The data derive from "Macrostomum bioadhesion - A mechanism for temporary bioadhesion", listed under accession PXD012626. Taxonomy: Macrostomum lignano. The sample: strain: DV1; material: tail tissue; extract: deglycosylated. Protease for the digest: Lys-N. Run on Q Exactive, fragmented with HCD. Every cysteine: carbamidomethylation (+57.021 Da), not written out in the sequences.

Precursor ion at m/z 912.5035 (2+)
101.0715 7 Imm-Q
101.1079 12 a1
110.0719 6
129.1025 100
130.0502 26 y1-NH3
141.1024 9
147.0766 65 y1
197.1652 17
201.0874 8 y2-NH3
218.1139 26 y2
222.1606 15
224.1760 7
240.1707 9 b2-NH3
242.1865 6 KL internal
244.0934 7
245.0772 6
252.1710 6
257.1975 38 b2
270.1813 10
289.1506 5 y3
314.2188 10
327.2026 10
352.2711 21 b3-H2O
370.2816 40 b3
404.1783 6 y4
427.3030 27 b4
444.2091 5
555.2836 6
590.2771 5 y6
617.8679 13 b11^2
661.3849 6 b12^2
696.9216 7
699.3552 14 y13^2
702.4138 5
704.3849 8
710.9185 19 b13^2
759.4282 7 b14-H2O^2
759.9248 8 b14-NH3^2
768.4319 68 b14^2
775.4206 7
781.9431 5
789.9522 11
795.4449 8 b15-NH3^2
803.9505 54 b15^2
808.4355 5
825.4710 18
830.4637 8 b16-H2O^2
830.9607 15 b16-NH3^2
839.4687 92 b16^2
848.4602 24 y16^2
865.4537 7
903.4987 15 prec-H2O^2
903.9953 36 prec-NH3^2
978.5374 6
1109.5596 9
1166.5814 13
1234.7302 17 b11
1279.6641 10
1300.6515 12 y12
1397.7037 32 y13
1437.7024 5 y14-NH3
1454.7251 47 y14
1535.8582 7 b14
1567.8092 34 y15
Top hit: KKLGPPTQRLDSVDAAQ (confidence 0.99)
Elemental formula: C78H134N24O26; Monoisotopic mass: 1822.9901 Da; Bond coverage: 11 of 16; Residues whose order the peaks leave open: P6-D11